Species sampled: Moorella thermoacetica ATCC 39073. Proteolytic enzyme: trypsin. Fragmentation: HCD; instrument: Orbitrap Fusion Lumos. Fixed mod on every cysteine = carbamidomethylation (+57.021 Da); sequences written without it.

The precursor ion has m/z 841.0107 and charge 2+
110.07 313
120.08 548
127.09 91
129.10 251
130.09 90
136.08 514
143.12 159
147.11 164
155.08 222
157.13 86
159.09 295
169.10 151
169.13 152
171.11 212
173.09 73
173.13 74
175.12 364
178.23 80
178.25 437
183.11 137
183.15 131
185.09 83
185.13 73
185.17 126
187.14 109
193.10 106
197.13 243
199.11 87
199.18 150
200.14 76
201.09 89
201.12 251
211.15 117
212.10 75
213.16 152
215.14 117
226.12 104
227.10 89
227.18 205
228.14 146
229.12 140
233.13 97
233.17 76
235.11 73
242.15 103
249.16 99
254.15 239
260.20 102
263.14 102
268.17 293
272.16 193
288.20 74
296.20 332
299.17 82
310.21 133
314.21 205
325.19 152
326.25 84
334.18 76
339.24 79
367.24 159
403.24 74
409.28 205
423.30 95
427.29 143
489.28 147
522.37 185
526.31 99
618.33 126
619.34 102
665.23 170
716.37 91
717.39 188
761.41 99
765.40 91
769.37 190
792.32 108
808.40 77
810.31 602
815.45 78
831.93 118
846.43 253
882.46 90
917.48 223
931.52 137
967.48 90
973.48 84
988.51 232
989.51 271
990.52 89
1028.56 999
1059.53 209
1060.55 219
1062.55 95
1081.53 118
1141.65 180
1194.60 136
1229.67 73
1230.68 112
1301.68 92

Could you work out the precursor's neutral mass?
Taking the proton mass 1.00728 off the m/z and then multiplying by 2 gives 1680.007 Da.

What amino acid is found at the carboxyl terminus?
K = lysine.

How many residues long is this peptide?
16 residues in total.

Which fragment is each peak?
147.11 → y1
260.20 → y2
761.41 → y7
931.52 → y9
1028.56 → y10
1141.65 → y11
215.14 → b2
314.21 → b3
427.29 → b4
129.10 → y1-H2O
130.09 → y1-NH3
197.13 → b2-H2O
296.20 → b3-H2O
409.28 → b4-H2O
522.37 → b5-H2O
187.14 → a2
228.14 → int(GIG)
254.15 → int(IGT-H2O)
268.17 → int(LPG)
272.16 → int(IGT)
325.19 → int(PGIG)
326.25 → int(VLL)

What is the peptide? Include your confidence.
LTVLLLPGIGTVEDLK - 0.99

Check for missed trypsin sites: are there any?
Missed sites: 0.